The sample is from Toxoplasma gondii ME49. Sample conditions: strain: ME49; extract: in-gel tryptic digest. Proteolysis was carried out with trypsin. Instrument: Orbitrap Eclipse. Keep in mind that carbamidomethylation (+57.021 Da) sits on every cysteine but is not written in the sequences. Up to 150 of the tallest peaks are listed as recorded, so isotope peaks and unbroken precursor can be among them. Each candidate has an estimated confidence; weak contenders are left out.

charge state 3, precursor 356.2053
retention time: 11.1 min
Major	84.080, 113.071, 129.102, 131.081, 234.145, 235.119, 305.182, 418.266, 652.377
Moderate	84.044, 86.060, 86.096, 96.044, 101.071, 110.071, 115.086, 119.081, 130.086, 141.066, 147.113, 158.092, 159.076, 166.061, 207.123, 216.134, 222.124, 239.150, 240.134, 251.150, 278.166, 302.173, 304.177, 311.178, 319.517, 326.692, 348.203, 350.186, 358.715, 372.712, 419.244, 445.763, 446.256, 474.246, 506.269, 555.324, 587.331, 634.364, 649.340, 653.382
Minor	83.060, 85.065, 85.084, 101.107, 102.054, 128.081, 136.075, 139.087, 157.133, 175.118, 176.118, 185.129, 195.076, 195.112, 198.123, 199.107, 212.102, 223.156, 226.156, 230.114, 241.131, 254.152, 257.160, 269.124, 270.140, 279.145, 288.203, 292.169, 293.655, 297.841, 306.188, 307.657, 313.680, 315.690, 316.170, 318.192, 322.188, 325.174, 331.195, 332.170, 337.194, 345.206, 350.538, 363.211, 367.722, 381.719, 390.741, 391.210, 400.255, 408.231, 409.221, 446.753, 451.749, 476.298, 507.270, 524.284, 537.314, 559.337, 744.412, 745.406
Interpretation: GTQKPHLASK (prob. 99%)
PTMs: none; Molecular formula: C46H79N15O14; Intensity explained: 63%; Bonds covered: 8 of 9; Protein: Zinc knuckle domain-containing protein (TGME49_218358, A0A125YVH5); Location: 238-247
Fragment ions:
147.113,y1+
234.145,y2+
305.182,y3+
418.266,y4+
555.324,y5+
278.166,y5++
652.377,y6+
326.692,y6++
390.741,y7++
159.076,b2+
649.340,b6+
325.174,b6++
381.719,b7++
129.102,y1-H2O+
130.086,y1-NH3+
216.134,y2-H2O+
400.255,y4-H2O+
537.314,y5-H2O+
634.364,y6-H2O+
445.763,y8-H2O++
446.256,y8-NH3++
141.066,b2-H2O+
269.124,b3-H2O+
316.170,b6-H2O++
744.412,b7-H2O+
745.406,b7-NH3+
372.712,b7-H2O++
408.231,b8-H2O++
451.749,b9-H2O++
131.081,a2+
322.188,int. HLA
348.203,int. PHL
363.211,int. KPH
409.221,int. HLAS
476.298,int. KPHL
506.269,int. PHLAS
84.044,imm. Q-NH3
84.080,imm. K-NH3
86.096,imm. L/I
101.071,imm. Q
101.107,imm. K
110.071,imm. H
85.084,imm. K-NH3 isotope
306.188,y3+ isotope
446.753,y8-NH3++ isotope
507.270,int. PHLAS isotope
653.382,y6+ isotope